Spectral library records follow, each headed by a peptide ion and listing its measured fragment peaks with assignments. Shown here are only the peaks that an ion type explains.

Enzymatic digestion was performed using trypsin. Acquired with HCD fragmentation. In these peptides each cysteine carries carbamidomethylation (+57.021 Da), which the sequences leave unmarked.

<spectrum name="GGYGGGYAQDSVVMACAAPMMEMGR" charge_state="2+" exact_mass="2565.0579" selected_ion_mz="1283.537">
<mz_values>1954.838 1883.798 1755.718 1640.724 1454.604 1355.542 1224.501 1153.463 993.422 922.393 851.358 834.330 754.312 665.264 594.231 492.225 478.193 371.177 363.181 232.140</mz_values>
<intensity_values>20 18 33 29 50 68 48 47 19 27 100 7 8 8 15 12 7 6 16 10</intensity_values>
<ion>"y18" "y17" "y16" "y15" "y13" "y12" "y11" "y10" "y9" "y8" "y7" "y7-NH3" "y6" "b8-H2O" "b7-H2O" "y4" "int YAQD" "int AAPM" "y3" "y2"</ion>
</spectrum>
ID confidence: 0.99

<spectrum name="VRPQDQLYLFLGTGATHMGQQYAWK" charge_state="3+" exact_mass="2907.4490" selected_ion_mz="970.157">
<mz_values>1795.868 1760.914 1660.889 1659.881 1649.786 1648.792 1535.705 1531.823 1479.692 1478.687 1431.792 1430.786 1377.646 1373.751 1345.769 1320.632 1288.650 1260.675 1253.130 1249.581 1244.612 1232.681 1171.598 1148.534 1113.607 1085.616 1011.468 1000.521 964.491 964.156 949.505 940.997 880.435 837.460 809.461 785.925 768.356 724.375 689.820 689.318 630.841 596.315 574.770 567.293 557.307 500.764 419.231 404.229 333.192 316.166 256.177 239.151</mz_values>
<intensity_values>23 27 18 14 20 16 65 15 20 15 23 21 36 43 19 14 45 75 31 20 15 23 46 43 87 24 55 100 49 19 24 18 77 55 15 14 17 33 19 17 33 53 21 21 53 55 33 43 83 15 25 32</intensity_values>
<ion>"y16" "b16" "b15 iso1" "b15" "y15 iso1" "y15" "y14" "b13" "y13 iso1" "y13" "b12 iso1" "b12" "y12" "b11" "a11" "y11" "b23^2+" "b10" "b22^2+" "y10" "b22-NH3^2+" "a10" "b21^2+" "y9" "b9" "a9" "y8" "b8" "prec-NH3^3+" "prec-H2O^3+" "b17^2+" "b17-NH3^2+" "y7" "b7" "a7" "b14-H2O^2+" "y14^2+" "b6" "y12^2+ iso1" "y12^2+" "b10^2+" "b5" "y9^2+" "y4" "b9^2+" "b8^2+" "b7^2+" "y3" "y2" "y2-NH3" "b2" "b2-NH3"</ion>
</spectrum>
ID confidence: 0.99

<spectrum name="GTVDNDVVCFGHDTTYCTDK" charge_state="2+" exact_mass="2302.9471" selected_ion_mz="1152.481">
<mz_values>1603.651 1505.586 1504.583 1416.585 1344.548 1197.475 1144.478 1143.970 1140.466 1003.416 966.408 888.377 851.873 787.331 752.798 701.312 686.284 684.287 683.298 602.243 585.216 584.234 523.219 444.173 363.188 345.105 329.145 262.141 240.135 230.079</mz_values>
<intensity_values>100 98 91 16 48 71 31 19 35 53 15 60 18 31 23 32 38 28 25 32 47 33 67 41 31 49 23 36 35 17</intensity_values>
<ion>"y13" "y12 iso1" "y12" "b13" "y11" "y10" "prec-NH3^2+ iso1" "prec-NH3^2+" "y9" "y8" "y16^2+" "y7" "y14^2+" "y6" "y12^2+" "b7" "y5" "b7-NH3" "b7-H2O" "b6" "b6-NH3" "b6-H2O" "y4" "int VDND" "y3" "int DND" "int VDN" "y2" "b3-H2O" "int DN"</ion>
</spectrum>
ID confidence: 0.99

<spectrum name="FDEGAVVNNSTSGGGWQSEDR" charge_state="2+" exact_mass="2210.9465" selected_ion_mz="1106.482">
<mz_values>1693.756 1692.763 1594.688 1593.692 1576.670 1495.618 1494.623 1478.604 1477.595 1476.625 1380.578 1363.561 1266.534 1179.504 1078.455 991.424 934.401 877.386 820.358 718.340 690.344 634.279 619.273 601.265 591.278 520.204 506.222 502.192 492.209 449.166 431.158 419.190 392.146 373.135 357.177 302.098 290.146 263.103 258.108 245.076 235.108 228.135 187.072 175.119</mz_values>
<intensity_values>27 20 82 76 13 100 89 20 19 7 39 7 36 30 39 34 16 13 7 6 5 19 28 9 17 32 30 12 16 8 6 8 7 33 11 25 19 20 13 9 6 10 6 26</intensity_values>
<ion>"y16 iso1" "y16" "y15 iso1" "y15" "y15-NH3" "y14 iso1" "y14" "y14-NH3 iso1" "y14-NH3" "y14-H2O" "y13" "y13-NH3" "y12" "y11" "y10" "y9" "y8" "y7" "y6" "b7" "a7" "y5" "b6" "b6-H2O" "a6" "b5" "y4" "b5-H2O" "a5" "b4" "b4-H2O" "y3" "b3" "int DEGA" "int EGAV" "int DEG" "y2" "b2" "int EGA" "int DE" "a2" "int GAV" "int EG" "y1"</ion>
</spectrum>
ID confidence: 0.99